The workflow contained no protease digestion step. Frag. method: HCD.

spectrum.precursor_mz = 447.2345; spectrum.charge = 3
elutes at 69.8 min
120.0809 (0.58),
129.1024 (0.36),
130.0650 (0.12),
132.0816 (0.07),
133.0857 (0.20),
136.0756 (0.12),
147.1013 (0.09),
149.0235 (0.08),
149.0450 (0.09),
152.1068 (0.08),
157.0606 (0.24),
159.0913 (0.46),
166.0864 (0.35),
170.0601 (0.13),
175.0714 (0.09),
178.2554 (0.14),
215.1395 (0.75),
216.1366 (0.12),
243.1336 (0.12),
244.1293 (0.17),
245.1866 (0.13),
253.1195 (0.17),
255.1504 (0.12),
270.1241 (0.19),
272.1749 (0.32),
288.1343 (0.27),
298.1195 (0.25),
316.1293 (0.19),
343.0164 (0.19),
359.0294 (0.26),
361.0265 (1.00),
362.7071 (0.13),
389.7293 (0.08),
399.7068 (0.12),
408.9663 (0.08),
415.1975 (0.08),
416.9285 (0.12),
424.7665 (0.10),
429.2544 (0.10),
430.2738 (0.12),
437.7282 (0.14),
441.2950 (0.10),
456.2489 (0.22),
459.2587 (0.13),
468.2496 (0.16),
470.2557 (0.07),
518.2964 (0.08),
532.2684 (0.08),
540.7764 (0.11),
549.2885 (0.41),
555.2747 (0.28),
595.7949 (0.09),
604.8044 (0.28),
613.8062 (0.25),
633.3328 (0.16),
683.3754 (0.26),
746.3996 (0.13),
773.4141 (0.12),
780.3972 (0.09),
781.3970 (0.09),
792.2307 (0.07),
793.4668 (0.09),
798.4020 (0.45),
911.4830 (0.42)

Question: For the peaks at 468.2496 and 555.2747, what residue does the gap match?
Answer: A residue mass of 87.0320, that of serine (S), matches the observed gap of 87.0251.

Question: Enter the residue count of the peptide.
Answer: Residues: 11.

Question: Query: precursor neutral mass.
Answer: Computed: 1338.682 Da. Method: (m/z − 1.00728) × 3.

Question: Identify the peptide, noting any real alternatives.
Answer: LEWLDKSKSSF
Confidence: almost certain, 99%

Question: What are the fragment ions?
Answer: 120.08 immonium F, 157.06 int SS-H2O, 159.09 immonium W, 166.09 y1, 175.07 int SS, 215.14 a2, 216.14 int KS, 243.13 b2, 244.13 int DK, 253.12 y2, 288.13 int EW-CO, 298.12 int EW-H2O, 316.13 int EW, 399.71 y7^2, 415.20 int WLD, 456.25 y8^2, 459.26 int DKSK, 468.25 y4, 540.78 y9-NH3^2, 549.29 y9^2, 555.27 y5, 604.80 y10-H2O^2, 613.81 y10^2, 683.38 y6, 780.40 y7-H2O, 798.40 y7, 911.48 y8

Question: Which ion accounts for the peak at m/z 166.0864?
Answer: m/z 166.0864 corresponds to y1, i.e. the last residue (F), charge 1+.